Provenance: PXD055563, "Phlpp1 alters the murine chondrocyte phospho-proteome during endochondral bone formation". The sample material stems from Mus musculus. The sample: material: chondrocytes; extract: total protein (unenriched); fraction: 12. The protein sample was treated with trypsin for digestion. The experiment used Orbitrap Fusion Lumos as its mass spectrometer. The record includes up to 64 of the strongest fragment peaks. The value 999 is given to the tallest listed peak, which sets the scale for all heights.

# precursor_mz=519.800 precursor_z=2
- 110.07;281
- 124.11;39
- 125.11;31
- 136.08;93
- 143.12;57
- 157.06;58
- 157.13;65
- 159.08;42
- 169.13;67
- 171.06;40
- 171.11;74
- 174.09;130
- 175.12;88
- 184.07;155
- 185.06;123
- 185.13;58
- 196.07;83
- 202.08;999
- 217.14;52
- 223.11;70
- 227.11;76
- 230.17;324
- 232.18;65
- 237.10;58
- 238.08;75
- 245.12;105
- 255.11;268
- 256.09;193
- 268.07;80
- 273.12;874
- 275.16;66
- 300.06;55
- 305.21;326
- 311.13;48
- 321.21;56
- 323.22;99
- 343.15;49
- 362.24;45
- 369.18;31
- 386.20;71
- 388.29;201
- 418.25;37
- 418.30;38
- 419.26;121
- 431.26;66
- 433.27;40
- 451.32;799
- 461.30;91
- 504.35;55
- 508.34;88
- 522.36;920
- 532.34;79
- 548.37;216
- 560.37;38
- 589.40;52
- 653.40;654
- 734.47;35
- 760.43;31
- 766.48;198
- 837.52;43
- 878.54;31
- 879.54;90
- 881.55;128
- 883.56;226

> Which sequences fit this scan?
{"NSALMAK[TMTpro]": 0.98}

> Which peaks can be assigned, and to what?
* 157.13 = internal-AL-28
* 159.08 = internal-SA
* 174.09 = a2
* 184.07 = b2-18
* 185.06 = b2-17
* 185.13 = internal-AL
* 202.08 = b2
* 245.12 = a3
* 255.11 = b3-18
* 256.09 = b3-17
* 273.12 = b3
* 305.21 = intact tag
* 369.18 = b4-17
* 386.20 = b4
* 451.32 = y1
* 504.35 = y2-18
* 522.36 = y2
* 653.40 = y3
* 766.48 = y4
* 837.52 = y5

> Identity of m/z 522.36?
The peak at m/z 522.36 is y2: the last 2 residues (AK), charge 1+.

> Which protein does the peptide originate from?
Pleiotropic regulator 1 (Plrg1, Q922V4), residues 173 to 179.

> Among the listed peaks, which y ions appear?
y1, y2, y3, y4 and y5.

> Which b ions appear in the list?
b2, b3 and b4.